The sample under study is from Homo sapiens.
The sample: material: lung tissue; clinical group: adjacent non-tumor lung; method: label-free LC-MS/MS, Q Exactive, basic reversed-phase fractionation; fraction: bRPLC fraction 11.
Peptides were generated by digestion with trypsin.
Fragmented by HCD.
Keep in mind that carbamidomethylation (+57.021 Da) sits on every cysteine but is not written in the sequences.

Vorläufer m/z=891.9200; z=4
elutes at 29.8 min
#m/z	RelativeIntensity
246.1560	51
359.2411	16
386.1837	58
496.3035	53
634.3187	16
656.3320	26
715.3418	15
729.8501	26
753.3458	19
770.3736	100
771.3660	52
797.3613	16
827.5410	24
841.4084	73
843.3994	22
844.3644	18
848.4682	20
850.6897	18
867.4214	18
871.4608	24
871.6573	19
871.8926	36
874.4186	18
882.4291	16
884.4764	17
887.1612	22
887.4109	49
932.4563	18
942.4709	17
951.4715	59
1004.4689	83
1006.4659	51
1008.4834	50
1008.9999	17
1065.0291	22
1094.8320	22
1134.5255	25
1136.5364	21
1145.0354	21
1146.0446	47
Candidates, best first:
* [Carbamyl]-NLN[Deamidated]EKDYELLCLDGTRKPVEEYANCHLAR (possible)
* [Carbamyl]-N[Deamidated]LNEKDYELLCLDGTRKPVEEYANCHLAR (unlikely)
* [Carbamyl]-NLNEKDYELLCLDGTRKPVEEYANCHLAR as its M+1 isotope (unlikely)
Protein: Serotransferrin (TF, P02787); Location: 572-600; Observed mass: 3563.651 Da
Marked peaks (best match): 770.3736: y6 | 1004.4689: y8 | 841.4084: y7 | 496.3035: y4 | 246.1560: y2 | 1008.4834: y17(2+) | 887.4109: precursor-18(4+) | 729.8501: y12(2+) | 656.3320: y5 | 1065.0291: y18(2+) | 1145.0354: y19(2+) | 1136.5364: y28(3+) | 753.3458: y6-17 | 932.4563: b23(3+) | 942.4709: y16-17(2+) | 634.3187: y16(3+) | 359.2411: y3